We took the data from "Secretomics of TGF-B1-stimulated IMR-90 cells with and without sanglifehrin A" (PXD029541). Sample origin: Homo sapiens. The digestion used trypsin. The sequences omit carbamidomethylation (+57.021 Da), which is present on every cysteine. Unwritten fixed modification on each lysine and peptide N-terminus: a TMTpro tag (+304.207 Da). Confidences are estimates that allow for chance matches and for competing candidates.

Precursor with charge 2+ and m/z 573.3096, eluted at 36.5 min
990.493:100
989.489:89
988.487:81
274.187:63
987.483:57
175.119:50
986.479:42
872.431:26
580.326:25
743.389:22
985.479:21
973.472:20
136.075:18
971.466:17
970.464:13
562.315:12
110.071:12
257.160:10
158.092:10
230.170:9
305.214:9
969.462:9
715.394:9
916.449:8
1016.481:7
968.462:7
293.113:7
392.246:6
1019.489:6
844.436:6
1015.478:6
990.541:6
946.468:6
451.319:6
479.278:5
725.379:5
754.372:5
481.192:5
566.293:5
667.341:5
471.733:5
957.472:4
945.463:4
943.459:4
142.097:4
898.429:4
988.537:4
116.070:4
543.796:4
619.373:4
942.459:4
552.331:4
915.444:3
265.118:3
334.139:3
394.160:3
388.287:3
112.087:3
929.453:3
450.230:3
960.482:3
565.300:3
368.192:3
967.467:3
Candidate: SSTYEVR
ID confidence: confident, 99%
Other contenders: none close
PTMs: only the fixed ones; Matched intensity: 34%; Cleavages seen: 6 of 6; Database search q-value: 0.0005; Protein match: Ubiquitin-like protein ISG15 (ISG15, P05161); Residues: 93-99; Species: Homo sapiens; Measured neutral mass: 1144.605 Da; Residues the ladder does not order: none
Peak labels:
112.087,imm(R-NH3)
136.075,imm(Y)
158.092,y(1)-NH3
175.119,y(1)
257.160,y(2)-NH3
274.187,y(2)
305.214,cleaved tag
392.246,b(1)
394.160,internal TYE
479.278,b(2)
481.192,internal STYE
552.331,a(3)
562.315,b(3)-H2O
566.293,y(4)
580.326,b(3)
667.341,y(5)
715.394,a(4)
725.379,b(4)-H2O
743.389,b(4)
754.372,y(6)
844.436,a(5)
872.431,b(5)